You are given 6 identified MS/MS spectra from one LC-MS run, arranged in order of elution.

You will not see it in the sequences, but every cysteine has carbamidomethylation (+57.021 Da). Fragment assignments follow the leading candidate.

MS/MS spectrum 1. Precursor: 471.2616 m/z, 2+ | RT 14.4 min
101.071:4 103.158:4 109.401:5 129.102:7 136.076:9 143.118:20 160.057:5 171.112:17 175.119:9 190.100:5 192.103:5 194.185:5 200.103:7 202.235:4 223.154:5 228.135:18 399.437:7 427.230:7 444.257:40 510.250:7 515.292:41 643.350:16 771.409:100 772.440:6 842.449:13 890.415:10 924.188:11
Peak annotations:
immonium Q: 101.071
a2: 143.118
b2: 171.112
y1: 175.119
internal AQ: 200.103
b3: 228.135
b5: 427.230
y4: 444.257
y5: 515.292
y6: 643.350
y8: 771.409
y9: 842.449
Ranking:
* VAGAQAPATR [almost certain]
Modifications: none | Formula: C39H68N14O13 | Protein: Nuclease domain containing protein (ACA1_023820, L8GSF0) | Precursor neutral mass: 940.509 Da | Order taken from the database: P7-T9

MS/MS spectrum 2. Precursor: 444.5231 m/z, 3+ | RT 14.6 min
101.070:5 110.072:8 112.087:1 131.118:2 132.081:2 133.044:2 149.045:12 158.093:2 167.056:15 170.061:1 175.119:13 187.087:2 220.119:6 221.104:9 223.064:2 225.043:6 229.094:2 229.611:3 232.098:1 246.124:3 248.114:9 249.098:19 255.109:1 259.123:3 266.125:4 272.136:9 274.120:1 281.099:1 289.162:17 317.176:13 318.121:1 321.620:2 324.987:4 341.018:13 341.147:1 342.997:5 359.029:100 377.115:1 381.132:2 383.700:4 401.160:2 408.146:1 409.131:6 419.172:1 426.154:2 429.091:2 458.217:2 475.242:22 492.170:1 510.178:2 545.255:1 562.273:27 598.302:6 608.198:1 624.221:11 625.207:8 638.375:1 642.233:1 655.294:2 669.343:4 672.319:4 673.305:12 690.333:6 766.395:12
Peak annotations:
a1: 101.070
immonium H: 110.072
immonium R-NH3: 112.087
immonium C(cam): 133.044
y1-NH3: 158.093
y1: 175.119
y3-NH3²⁺: 229.611
internal SW-CO: 246.124
b2-H2O: 248.114
b2-NH3: 249.098
b2: 266.125
y2-NH3: 272.136
internal SW: 274.120
y2: 289.162
b5²⁺: 321.620
internal CTD: 377.115
b3-H2O: 408.146
b3-NH3: 409.131
b3: 426.154
y3-NH3: 458.217
y3: 475.242
b4-NH3: 510.178
y4: 562.273
b5-H2O: 624.221
b5-NH3: 625.207
b5: 642.233
y5-H2O: 672.319
y5-NH3: 673.305
y5: 690.333
Ranking:
* QHCTDQSWNR [almost certain]
Modifications: only the fixed ones | Formula: C53H78N20O19S | Precursor neutral mass: 1330.547 Da | Order taken from the database: Q1-H2, T4-D5

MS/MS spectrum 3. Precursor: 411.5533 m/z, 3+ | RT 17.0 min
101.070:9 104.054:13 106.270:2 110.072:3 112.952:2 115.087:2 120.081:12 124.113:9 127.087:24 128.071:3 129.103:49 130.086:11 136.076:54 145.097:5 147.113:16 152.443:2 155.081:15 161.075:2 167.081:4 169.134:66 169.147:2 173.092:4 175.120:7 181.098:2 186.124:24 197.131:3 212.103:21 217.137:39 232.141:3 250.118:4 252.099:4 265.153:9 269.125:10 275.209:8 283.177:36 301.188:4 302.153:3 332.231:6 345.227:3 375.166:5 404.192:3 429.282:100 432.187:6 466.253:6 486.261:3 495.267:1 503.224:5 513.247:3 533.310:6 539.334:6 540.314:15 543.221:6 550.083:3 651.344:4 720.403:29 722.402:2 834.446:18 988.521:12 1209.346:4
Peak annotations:
immonium Q: 101.070
immonium M: 104.054
internal GP-CO: 127.087
y1-H2O: 129.103
y1-NH3: 130.086
immonium Y: 136.076
y1: 147.113
internal GP: 155.081
internal GK: 186.124
internal PN: 212.103
a2: 217.137
internal GPN: 269.125
y2: 275.209
internal PGK: 283.177
b3: 302.153
y3: 332.231
internal PNY: 375.166
y4: 429.282
internal GPNY: 432.187
y8²⁺: 466.253
internal PNYQ: 503.224
b5: 513.247
y5-NH3: 540.314
y6: 720.403
y7: 834.446
y9: 988.521
Ranking:
* IMGPNYQPGKK [almost certain]
Modifications: none | Formula: C55H89N15O15S | Protein: Eukaryotic translation elongation factor 2, putative (ACA1_220140, L8GT20) | Precursor neutral mass: 1231.638 Da | Order taken from the database: I1-M2, Y6-Q7

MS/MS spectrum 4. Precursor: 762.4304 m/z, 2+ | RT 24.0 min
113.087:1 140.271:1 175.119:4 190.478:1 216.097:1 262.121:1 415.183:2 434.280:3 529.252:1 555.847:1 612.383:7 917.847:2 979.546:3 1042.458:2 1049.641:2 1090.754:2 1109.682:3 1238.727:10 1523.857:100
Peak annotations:
y1: 175.119
b4: 415.183
y8²⁺: 434.280
y6: 612.383
y10: 1109.682
y11: 1238.727
precursor: 1523.857
Ranking:
* IGDEIEVRPGIVAR [highly likely]
Modifications: none | Formula: C66H114N20O21 | Protein: protein-synthesizing GTPase (ACA1_385380, L8H955) | Precursor neutral mass: 1522.846 Da | Order taken from the database: I1-D3, I5-E6, V7-R8, P9-A13

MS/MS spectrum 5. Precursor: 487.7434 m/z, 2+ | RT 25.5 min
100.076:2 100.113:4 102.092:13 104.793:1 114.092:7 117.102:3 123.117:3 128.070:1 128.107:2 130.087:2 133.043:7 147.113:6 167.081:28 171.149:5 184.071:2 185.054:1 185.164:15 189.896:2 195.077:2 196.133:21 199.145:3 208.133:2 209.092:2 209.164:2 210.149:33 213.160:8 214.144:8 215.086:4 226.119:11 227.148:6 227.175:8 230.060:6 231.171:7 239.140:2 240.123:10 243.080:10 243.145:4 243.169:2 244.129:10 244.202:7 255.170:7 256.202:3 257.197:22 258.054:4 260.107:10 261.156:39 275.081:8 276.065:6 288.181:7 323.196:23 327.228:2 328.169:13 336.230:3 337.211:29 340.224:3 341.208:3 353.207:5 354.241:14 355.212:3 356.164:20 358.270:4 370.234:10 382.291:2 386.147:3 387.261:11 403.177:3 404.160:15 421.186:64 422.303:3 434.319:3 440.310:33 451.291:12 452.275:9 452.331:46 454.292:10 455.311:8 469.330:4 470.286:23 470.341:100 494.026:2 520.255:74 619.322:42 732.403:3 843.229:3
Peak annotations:
y1-NH3: 130.087
immonium C(cam): 133.043
y1: 147.113
a2: 215.086
b2: 243.080
y2-H2O: 243.145
y2-NH3: 244.129
y2: 261.156
a3: 328.169
b3: 356.164
y3-H2O: 403.177
y3-NH3: 404.160
y3: 421.186
y4: 520.255
y5: 619.322
y6: 732.403
Ranking:
* (pyro)-QMIVVCNK [almost certain]
Modifications: cyclisation to pyroglutamate on the N-terminus | Formula: C41H71N11O12S2 | Precursor neutral mass: 973.472 Da | Order taken from the database: Q1-M2

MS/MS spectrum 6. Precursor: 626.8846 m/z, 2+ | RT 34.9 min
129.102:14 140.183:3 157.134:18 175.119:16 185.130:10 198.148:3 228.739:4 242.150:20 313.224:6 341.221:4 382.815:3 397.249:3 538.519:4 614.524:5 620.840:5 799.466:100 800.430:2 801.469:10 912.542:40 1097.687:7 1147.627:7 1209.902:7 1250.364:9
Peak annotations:
a2: 157.134
y1: 175.119
b2: 185.130
b3: 242.150
a4: 313.224
b4: 341.221
y7: 799.466
y8: 912.542
Ranking:
* ALGVLPSLVLDR [highly likely]
Modifications: none | Formula: C57H101N15O16 | Protein: Citrate synthase (ACA1_183620, L8HAH1) | Precursor neutral mass: 1251.755 Da | Order taken from the database: A1-L2, P6-D11

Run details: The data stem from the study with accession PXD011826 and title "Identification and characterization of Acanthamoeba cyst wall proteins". The sample was obtained from Acanthamoeba castellanii str. Neff. Proteomic identification of cyst wall proteins of Acanthamoeba castellanii from purified mature cyst walls. Biological replicates were digested in solution or in gel with trypsin or chymotrypsin and analysed by LC-MS/MS to identify lectin families. Experimental condition: strain: Neff; material: purified mature cyst walls. The enzyme used for digestion was trypsin.